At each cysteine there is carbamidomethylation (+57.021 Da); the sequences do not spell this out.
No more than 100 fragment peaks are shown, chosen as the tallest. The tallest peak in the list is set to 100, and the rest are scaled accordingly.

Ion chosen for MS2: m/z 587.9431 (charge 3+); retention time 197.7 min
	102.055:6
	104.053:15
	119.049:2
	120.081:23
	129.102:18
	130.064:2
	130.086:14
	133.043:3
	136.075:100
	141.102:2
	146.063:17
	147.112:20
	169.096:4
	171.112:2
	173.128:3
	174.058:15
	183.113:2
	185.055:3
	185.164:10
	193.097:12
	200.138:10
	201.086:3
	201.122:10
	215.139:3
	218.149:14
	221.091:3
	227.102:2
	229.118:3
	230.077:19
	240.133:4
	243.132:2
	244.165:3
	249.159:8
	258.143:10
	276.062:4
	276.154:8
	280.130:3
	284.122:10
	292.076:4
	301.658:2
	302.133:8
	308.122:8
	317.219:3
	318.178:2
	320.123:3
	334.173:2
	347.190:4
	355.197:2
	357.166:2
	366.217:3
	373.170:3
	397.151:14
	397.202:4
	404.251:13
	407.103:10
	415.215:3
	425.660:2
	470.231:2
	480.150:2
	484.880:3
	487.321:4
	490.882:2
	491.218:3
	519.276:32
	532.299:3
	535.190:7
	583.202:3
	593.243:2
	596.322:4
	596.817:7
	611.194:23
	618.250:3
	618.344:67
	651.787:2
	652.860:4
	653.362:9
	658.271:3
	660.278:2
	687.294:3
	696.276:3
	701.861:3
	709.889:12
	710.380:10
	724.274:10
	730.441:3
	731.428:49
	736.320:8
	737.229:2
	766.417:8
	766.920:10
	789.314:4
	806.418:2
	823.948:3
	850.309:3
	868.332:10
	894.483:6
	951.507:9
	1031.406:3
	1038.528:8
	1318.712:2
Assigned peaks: 147.11 is y1 | 218.15 is y2 | 317.22 is y3 | 404.25 is y4 | 519.28 is y5 | 618.34 is y6 | 731.43 is y7 | 366.22 is y7^2 | 894.48 is y8 | 951.51 is y9 | 1038.53 is y10 | 292.08 is b2 | 407.10 is b3 | 611.19 is b5 | 724.27 is b6 | 868.33 is b8 | 1031.41 is b9 | 129.10 is y1-18 | 130.09 is y1-17 | 200.14 is y2-18 | 201.12 is y2-17 | 596.32 is y12-17^2 | 850.31 is b8-18 | 583.20 is a5 | 171.11 is GI internal | 193.10 is GY-28 internal | 221.09 is GY internal | 240.13 is GIS-18 internal | 258.14 is GIS internal | 276.06 is CD internal | 284.12 is VDS-18 internal | 302.13 is VDS internal | 308.12 is SGY internal | 318.18 is FGI internal | 320.12 is DFG internal | 334.17 is GYL internal | 373.17 is DSVA internal | 415.22 is LVDS internal | 480.15 is CDFG internal | 104.05 is immonium M | 120.08 is immonium F | 133.04 is immonium C(cam) | 136.08 is immonium Y
Assignment: MCDFGISGYLVDSVAK - 0.99
Modifications: only the fixed ones; Calculated mass: 1760.8113 Da

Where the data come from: Organism(s): Homo sapiens. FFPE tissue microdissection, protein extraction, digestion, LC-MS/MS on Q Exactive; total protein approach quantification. Conditions of this sample: material: colorectal tissue, microdissected cells (FFPE); clinical group: normal mucosa. Digest: trypsin. Fragmented by HCD.